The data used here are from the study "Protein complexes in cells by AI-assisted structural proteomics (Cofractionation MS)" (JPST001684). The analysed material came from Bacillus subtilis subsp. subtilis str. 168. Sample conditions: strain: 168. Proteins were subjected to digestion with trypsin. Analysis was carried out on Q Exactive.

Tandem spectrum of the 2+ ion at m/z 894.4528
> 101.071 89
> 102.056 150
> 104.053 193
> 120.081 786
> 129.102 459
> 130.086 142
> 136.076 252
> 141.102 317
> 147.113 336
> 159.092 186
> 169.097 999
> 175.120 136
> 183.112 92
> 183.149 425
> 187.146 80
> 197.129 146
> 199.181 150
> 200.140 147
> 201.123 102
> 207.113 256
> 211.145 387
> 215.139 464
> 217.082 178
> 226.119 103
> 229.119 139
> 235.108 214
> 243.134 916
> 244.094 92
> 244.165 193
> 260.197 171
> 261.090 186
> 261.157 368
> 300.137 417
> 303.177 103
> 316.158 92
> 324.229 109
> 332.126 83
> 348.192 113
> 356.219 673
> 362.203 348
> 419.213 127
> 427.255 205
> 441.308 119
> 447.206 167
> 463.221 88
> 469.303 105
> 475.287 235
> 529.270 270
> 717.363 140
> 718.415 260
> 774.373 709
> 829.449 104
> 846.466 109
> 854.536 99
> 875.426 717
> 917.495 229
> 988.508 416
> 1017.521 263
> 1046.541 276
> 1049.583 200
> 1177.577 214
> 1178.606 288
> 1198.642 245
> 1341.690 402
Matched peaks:
- 147.113: y1
- 260.197: y2
- 1049.583: y9
- 1341.690: y11
- 169.097: b2
- 300.137: b3
- 447.206: b4
- 129.102: y1-18
- 130.086: y1-17
- 141.102: a2
- 419.213: a4
- 348.192: internal-FVT
- 102.056: imm. E
- 104.053: imm. M
- 120.081: imm. F
- 136.076: imm. Y
Putative peptide: PAMFYEAEEFVTLIK (confidence 70%)
Measured neutral mass: 1786.891 Da